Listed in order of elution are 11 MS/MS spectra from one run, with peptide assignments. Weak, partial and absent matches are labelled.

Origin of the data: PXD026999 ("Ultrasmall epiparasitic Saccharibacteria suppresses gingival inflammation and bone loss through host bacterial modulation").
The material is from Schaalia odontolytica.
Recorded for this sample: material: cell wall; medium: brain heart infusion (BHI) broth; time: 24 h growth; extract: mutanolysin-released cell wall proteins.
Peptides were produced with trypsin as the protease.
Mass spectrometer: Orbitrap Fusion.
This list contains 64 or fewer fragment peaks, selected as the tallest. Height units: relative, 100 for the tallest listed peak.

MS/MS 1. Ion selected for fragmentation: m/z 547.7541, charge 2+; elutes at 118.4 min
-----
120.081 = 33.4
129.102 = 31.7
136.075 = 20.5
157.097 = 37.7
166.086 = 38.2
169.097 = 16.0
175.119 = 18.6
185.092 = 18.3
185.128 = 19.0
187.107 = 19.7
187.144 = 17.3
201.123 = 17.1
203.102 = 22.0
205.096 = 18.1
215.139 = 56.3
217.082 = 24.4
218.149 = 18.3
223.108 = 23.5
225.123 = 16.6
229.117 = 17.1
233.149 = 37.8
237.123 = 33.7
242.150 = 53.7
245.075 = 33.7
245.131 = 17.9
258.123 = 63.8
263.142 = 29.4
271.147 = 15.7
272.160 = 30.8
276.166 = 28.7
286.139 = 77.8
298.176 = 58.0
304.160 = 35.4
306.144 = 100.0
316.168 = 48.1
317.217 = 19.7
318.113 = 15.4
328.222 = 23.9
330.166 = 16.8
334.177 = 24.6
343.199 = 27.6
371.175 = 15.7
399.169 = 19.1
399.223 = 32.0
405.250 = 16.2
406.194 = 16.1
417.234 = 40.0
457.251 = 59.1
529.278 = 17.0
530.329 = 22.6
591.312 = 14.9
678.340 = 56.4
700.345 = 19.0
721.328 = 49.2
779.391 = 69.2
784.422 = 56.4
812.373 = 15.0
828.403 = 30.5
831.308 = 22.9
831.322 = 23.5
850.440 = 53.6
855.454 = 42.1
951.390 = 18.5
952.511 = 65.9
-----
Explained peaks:
175.119,y1+
217.082,a2+
245.075,b2+
276.166,y2+
591.312,y5+
678.340,y6+
779.391,y7+
850.440,y8+
Potential peptides:
#1 DEATSSIDTR [90%]
Molecular formula: C42H71N13O21 | Precursor error: +4.5 ppm | Share of listed intensity explained: 15% | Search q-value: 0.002

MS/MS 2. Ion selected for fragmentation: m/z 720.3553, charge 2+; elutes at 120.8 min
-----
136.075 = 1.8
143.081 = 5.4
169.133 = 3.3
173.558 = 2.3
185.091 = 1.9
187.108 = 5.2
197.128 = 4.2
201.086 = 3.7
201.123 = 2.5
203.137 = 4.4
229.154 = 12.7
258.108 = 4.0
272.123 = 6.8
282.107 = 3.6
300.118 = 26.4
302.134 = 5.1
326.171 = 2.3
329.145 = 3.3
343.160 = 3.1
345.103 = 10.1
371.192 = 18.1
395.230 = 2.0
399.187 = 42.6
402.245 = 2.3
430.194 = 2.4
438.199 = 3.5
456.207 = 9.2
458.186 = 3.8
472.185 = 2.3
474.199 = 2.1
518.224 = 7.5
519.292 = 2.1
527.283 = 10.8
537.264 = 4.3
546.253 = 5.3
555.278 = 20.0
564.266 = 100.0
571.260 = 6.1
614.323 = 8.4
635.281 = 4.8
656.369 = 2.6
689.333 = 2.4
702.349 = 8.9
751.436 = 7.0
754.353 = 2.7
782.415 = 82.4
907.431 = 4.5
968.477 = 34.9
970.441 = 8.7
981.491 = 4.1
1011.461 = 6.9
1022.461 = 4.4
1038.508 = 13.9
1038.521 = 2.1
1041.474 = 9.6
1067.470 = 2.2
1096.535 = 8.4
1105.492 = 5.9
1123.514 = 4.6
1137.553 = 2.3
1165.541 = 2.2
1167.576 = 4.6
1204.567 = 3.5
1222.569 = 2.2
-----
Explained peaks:
143.081,b2+
272.123,b3+
329.145,int EAQ
343.160,b4+
402.245,y3+
614.323,y5+
782.415,y7+
968.477,y9+
1096.535,y10+
1167.576,y11+
Potential peptides:
#1 AAEAQGEPAPDQVR at M+1 [99%]
Molecular formula: C59H95N19O23 | Share of listed intensity explained: 27% | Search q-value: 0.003

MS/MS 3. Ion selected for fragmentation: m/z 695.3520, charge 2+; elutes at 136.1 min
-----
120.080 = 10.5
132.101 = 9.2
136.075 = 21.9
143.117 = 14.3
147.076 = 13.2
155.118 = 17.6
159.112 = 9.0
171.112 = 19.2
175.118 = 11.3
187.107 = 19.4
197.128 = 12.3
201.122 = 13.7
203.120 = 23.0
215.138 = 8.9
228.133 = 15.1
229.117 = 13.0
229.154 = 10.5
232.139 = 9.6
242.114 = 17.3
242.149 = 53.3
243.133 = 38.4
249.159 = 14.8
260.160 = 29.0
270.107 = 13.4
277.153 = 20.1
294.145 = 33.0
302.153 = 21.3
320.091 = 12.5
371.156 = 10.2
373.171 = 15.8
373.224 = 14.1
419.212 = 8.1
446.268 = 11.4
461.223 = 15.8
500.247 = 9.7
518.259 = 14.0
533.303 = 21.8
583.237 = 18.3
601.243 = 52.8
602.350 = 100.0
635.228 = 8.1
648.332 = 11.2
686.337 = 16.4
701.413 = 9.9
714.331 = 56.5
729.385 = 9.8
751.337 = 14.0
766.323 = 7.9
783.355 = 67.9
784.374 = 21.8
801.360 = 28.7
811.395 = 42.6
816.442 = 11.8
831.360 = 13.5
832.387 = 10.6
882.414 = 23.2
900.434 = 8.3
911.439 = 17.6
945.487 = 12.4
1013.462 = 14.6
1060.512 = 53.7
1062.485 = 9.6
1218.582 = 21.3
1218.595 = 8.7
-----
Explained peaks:
143.117,a2+
171.112,b2+
228.133,b3+
242.114,int PGS
602.350,y6+
686.337,precursor-NH3++
701.413,y7+
816.442,y8+
945.487,y9+
1060.512,y10+
1218.582,y12+
Potential peptides:
#1 VAGTDEDVPGSLTK at M+1 [99%]
Molecular formula: C58H97N15O24 | Share of listed intensity explained: 22% | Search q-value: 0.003

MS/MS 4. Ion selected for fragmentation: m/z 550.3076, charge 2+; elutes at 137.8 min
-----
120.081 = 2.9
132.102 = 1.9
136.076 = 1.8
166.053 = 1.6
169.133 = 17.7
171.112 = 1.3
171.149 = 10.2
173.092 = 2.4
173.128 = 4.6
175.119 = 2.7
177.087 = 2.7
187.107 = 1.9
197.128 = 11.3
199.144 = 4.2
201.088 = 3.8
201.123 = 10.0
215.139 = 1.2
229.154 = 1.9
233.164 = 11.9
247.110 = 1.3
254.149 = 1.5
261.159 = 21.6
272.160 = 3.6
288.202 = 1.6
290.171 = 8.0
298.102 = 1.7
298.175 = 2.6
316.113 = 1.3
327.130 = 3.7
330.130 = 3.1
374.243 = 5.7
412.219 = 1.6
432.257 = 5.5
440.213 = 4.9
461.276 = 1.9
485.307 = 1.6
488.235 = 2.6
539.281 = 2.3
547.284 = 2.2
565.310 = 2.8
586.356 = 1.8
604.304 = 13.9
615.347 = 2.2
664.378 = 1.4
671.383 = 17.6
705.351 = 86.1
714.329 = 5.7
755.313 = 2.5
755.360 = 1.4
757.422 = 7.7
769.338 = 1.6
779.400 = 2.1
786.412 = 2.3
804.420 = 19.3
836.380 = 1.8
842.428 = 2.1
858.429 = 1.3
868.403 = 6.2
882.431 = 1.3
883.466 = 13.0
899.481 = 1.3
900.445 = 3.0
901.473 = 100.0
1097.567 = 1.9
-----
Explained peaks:
169.133,int VP-CO
171.112,int VA
171.149,a2+
173.128,int VT-CO
175.119,y1+
187.107,int SV
197.128,int VP
199.144,b2+
201.123,int VT
298.175,int PVT
432.257,y4+
547.284,y5+
604.304,y6+
705.351,y7+
786.412,y8-H2O+
804.420,y8+
883.466,y9-H2O+
901.473,y9+
Potential peptides:
#1 VVPVTGDSVAR [99%]
Molecular formula: C47H82N14O16 | Precursor error: -2.4 ppm | Share of listed intensity explained: 65% | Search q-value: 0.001

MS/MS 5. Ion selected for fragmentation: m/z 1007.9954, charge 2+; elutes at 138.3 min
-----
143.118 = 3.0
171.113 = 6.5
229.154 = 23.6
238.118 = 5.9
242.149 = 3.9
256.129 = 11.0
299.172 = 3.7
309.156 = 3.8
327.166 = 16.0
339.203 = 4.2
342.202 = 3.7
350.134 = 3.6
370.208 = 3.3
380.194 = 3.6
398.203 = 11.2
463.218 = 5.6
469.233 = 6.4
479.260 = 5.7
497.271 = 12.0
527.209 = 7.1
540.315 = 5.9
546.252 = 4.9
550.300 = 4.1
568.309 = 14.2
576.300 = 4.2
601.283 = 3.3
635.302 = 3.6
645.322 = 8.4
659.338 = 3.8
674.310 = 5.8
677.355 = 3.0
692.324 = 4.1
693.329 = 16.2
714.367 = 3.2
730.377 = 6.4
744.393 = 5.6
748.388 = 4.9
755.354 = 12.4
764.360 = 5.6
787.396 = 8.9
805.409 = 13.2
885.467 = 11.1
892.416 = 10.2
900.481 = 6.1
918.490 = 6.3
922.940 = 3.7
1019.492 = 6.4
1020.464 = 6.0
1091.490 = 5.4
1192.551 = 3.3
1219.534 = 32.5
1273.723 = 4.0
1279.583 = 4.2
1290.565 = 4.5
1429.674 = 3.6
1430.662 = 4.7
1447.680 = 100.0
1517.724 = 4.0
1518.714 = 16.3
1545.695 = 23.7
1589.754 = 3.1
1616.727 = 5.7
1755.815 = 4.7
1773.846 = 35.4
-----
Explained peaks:
143.118,a2+
171.113,b2+
229.154,y2+
238.118,int APS-H2O
242.149,b3+
256.129,int APS
327.166,int APSA
339.203,b4+
479.260,b6-H2O+
497.271,b6+
527.209,int PDDAQ
540.315,a7+
550.300,b7-H2O+
568.309,b7+
755.354,y7+
892.416,y8+
922.940,y19++
1192.551,y11+
1279.583,y12+
1429.674,y14-H2O+
1430.662,y14-NH3+
1447.680,y14+
1518.714,y15+
1589.754,y16+
1755.815,y18-H2O+
1773.846,y18+
Potential peptides:
#1 AVAPSAAPASSNVHPDDAQPL [99%]
Molecular formula: C86H135N25O31 | Precursor error: +0.3 ppm | Share of listed intensity explained: 55% | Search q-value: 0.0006

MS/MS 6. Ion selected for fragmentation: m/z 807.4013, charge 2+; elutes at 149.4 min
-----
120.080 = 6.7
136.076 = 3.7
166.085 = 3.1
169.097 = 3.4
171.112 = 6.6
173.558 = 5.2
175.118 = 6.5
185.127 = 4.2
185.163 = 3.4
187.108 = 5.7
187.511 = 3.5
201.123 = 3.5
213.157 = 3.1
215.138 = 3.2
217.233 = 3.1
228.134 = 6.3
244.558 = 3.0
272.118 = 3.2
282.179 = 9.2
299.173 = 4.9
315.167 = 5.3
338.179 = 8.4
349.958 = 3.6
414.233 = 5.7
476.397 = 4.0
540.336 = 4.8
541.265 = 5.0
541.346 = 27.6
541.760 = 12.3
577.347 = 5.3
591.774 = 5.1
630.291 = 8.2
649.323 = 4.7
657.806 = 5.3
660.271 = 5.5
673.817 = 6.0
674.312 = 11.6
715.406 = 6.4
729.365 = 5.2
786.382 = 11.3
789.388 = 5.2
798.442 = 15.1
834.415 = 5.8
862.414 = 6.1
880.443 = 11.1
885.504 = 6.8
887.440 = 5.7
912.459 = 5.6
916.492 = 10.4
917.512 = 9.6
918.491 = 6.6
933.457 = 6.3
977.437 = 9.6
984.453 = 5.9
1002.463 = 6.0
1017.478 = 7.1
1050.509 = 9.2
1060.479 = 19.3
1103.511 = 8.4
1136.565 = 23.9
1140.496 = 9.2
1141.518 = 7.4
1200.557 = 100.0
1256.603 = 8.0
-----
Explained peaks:
169.097,b2-H2O+
187.108,b2+
282.179,b3-H2O+
315.167,int SLN
414.233,b4+
591.774,y11-H2O++
630.291,y5+
657.806,y12++
729.365,y6+
786.382,y7+
887.440,y8+
984.453,y9-H2O+
1002.463,y9+
1103.511,y10+
1136.565,y11-CH4SO+
1200.557,y11+
Potential peptides:
#1 VSLNPTDTGVDM(ox)VIH [90%]
Molecular formula: C68H112N18O25S | Precursor error: +7.0 ppm | Share of listed intensity explained: 39% | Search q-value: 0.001

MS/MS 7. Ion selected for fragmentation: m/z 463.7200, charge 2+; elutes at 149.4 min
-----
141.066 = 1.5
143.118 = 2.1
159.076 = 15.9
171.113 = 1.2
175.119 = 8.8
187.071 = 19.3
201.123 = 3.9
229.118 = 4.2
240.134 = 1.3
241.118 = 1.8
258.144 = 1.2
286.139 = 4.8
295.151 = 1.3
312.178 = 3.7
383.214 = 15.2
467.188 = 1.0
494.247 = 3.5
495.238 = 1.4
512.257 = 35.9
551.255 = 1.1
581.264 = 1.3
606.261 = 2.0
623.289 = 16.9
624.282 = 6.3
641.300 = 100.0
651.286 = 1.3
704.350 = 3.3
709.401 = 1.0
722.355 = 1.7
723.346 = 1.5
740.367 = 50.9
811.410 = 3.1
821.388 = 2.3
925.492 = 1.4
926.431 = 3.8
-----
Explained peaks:
143.118,int AV-CO
159.076,a2+
171.113,int AV
175.119,y1+
187.071,b2+
201.123,int VE-CO
229.118,int VE
258.144,a3+
286.139,b3+
295.151,y2-NH3+
312.178,y2+
383.214,y3+
467.188,int EEAH
494.247,y4-H2O+
512.257,y4+
623.289,y5-H2O+
641.300,y5+
722.355,y6-H2O+
723.346,y6-NH3+
740.367,y6+
811.410,y7+
926.431,precursor+
Potential peptides:
#1 DAVEEAHR [99%]
Molecular formula: C37H59N13O15 | Precursor error: +0.1 ppm | Share of listed intensity explained: 92% | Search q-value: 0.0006

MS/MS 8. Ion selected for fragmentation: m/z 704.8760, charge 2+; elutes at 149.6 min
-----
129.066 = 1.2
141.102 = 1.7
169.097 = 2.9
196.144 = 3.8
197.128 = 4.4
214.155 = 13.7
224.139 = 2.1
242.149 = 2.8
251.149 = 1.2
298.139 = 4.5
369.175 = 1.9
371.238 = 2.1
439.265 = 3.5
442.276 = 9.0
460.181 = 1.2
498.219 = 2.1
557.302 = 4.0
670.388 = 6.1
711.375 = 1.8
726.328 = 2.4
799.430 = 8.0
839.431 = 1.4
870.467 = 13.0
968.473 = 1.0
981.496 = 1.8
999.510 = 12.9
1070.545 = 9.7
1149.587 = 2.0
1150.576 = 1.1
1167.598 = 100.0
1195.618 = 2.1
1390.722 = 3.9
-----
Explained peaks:
141.102,int PA-CO
169.097,int PA
197.128,int PV
214.155,a2+
224.139,b2-H2O+
242.149,b2+
298.139,int PAE
369.175,int PAEA
371.238,y3+
442.276,y4+
498.219,int PAEAE
557.302,y5+
670.388,y6+
799.430,y7+
870.467,y8+
981.496,y9-H2O+
999.510,y9+
1070.545,y10+
1149.587,y11-H2O+
1150.576,y11-NH3+
1167.598,y11+
Potential peptides:
#1 QIPAEAELDAPVR [99%]
Molecular formula: C61H101N17O21 | Precursor error: +1.2 ppm | Share of listed intensity explained: 90% | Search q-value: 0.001

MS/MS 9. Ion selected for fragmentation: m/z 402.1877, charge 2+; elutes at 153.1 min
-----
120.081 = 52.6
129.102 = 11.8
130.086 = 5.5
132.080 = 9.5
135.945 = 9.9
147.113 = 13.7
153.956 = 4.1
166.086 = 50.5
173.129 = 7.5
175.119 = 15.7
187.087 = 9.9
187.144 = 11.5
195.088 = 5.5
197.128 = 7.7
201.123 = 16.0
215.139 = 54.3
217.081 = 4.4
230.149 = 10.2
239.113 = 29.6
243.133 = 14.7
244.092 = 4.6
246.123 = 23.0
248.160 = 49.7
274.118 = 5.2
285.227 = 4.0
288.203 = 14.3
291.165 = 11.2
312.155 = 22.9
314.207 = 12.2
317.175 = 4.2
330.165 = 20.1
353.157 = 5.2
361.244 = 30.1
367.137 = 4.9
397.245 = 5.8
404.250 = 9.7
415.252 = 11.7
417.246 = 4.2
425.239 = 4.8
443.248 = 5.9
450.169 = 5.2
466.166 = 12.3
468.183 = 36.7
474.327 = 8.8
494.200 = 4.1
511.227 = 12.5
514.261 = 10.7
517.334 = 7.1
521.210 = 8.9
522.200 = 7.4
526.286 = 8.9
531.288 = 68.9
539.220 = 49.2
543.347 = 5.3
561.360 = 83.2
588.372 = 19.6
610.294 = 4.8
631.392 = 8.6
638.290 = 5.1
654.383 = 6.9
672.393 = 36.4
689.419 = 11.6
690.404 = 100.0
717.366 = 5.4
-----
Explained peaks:
120.081,F immonium
166.086,y1+
239.113,b2+
353.157,b3+
367.137,int HND
450.169,b4-H2O+
468.183,b4+
511.227,a5+
521.210,b5-H2O+
539.220,b5+
610.294,a6+
638.290,b6+
Potential peptides:
#1 THNDAVF [95%]
Molecular formula: C35H50N10O12 | Precursor error: -0.1 ppm | Share of listed intensity explained: 24% | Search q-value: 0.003

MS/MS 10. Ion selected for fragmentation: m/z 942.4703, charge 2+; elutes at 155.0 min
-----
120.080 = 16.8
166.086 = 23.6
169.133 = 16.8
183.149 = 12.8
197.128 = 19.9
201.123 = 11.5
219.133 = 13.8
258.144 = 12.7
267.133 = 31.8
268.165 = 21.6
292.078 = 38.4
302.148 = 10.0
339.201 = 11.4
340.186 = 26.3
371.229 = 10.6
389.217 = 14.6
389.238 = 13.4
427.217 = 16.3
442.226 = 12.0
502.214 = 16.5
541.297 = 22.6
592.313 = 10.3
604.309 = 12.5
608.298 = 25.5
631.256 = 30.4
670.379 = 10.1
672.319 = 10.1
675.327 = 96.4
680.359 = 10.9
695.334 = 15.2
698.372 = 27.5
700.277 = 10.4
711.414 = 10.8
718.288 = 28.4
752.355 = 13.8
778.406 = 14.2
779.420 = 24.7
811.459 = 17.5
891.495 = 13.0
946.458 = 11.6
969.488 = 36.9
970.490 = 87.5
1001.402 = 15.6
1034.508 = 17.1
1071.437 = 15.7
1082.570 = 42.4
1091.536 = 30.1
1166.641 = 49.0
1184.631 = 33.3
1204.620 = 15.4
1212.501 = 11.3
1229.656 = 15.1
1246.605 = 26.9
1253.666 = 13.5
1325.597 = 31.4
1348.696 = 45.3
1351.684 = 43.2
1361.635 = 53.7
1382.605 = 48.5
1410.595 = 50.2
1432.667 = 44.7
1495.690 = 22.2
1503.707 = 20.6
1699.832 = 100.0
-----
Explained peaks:
201.123,y2-H2O+
219.133,y2+
258.144,y3-H2O+
292.078,b2+
340.186,int PIE
371.229,y4-H2O+
389.238,y4+
427.217,int PIES
502.214,b4+
608.298,int PEGPNI
631.256,b5+
700.277,b6-H2O+
718.288,b6+
1001.402,b9+
1166.641,y12+
1212.501,b11+
1253.666,y13+
1382.605,b13+
1495.690,b14+
Potential peptides:
#1 MC(cam)PIESPEGPNIGLIGSL [99%]
Molecular formula: C81H134N20O27S2 | Precursor error: +4.9 ppm | Share of listed intensity explained: 25% | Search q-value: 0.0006

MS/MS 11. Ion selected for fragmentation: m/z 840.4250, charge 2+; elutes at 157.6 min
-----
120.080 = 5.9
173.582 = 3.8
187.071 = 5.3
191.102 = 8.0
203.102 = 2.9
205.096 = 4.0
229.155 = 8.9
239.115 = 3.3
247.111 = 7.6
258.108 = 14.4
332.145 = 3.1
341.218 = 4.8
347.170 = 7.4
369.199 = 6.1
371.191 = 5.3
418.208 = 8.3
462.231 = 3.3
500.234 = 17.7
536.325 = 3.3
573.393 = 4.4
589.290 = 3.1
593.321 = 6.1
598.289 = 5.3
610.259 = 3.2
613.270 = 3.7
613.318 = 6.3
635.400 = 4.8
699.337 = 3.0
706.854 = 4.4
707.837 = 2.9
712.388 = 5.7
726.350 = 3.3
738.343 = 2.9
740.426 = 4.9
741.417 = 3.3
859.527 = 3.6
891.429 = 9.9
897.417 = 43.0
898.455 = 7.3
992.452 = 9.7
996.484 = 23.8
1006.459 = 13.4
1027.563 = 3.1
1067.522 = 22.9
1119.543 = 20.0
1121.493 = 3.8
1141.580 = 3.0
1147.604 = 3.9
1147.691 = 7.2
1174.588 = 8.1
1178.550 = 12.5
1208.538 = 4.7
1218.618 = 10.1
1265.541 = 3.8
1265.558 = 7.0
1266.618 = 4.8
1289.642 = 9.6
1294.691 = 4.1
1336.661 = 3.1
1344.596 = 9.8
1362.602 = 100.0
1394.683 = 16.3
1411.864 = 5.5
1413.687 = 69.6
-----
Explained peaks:
462.231,b4+
891.429,y8+
1006.459,y9+
1119.543,y10+
1218.618,y11+
1289.642,y12+
Potential peptides:
#1 VYQAVLDAC(cam)EAALTR [75%]